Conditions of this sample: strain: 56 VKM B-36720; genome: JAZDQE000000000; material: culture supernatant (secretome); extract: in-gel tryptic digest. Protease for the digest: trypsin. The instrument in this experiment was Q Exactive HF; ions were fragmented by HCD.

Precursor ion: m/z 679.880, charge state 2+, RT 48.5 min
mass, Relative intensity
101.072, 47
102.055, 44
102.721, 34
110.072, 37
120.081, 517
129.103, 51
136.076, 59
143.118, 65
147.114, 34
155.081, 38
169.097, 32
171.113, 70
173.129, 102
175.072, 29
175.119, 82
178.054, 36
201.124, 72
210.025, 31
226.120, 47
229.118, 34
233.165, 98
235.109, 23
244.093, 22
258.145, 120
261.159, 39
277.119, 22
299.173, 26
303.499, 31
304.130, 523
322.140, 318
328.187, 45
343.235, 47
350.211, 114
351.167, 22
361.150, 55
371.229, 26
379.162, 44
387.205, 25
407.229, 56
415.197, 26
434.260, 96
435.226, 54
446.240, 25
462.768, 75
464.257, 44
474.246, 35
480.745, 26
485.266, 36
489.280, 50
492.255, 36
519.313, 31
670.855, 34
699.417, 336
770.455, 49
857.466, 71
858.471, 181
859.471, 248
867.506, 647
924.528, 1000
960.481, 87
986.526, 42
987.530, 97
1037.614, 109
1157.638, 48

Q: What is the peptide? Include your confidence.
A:
  SSFIGPAPISQVR, confident

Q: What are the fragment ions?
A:
ion	m/z
y9	924.528
y8	867.506
b3-18	304.130
imm. F	120.081
y6	699.417
b3	322.140
y6(2+)	350.211
y10	1037.614
int(IS-28)	173.129
int(FI-28)	233.165
y8(2+)	434.260
y1	175.119
y9(2+)	462.768
int(IS)	201.124
int(IG)	171.113
int(IG-28)	143.118
a4	407.229
b4	435.226
y4	489.280
y7	770.455
int(GPA)	226.120
imm. Q	101.072
int(FI)	261.159
int(GP)	155.081
int(PA)	169.097
y10(2+)	519.313
b2	175.072
int(SF)	235.109

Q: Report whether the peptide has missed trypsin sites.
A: None were missed.